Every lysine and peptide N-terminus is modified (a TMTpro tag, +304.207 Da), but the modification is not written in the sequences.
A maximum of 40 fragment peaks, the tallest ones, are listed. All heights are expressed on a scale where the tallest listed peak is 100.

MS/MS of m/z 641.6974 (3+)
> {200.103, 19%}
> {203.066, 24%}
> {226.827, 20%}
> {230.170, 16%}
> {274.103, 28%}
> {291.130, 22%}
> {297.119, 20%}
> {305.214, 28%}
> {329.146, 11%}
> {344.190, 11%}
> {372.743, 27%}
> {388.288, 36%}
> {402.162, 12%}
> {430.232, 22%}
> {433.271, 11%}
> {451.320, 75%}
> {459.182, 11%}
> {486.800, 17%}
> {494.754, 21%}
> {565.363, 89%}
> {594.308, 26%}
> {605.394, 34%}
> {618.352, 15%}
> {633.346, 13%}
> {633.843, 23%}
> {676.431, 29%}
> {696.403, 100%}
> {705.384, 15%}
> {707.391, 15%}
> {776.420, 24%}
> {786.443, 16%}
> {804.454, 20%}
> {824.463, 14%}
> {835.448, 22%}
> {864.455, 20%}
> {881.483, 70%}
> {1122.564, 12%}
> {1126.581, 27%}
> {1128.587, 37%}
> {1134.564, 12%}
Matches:
1. QANSATEAGLAAT(-h2o)K	85%
Molecular formula: C70[13C]14H141N19[15N]4O27
Bonds covered: 8 of 13
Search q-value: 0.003
Organism: Bdellovibrio bacteriovorus
Measured neutral mass: 1922.070 Da
Order taken from the database: A2-N3, T6-G9, A12-T13
Fragment annotation: y1+ (451.320); y3+ (605.394); y4+ (676.431); b1+ (433.271); b3+ (618.352); b4+ (705.384); b5+ (776.420); b9+ (1134.564); whole tag (305.214)

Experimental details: The proteins were cleaved with trypsin. The instrument in this experiment was Orbitrap Fusion Lumos.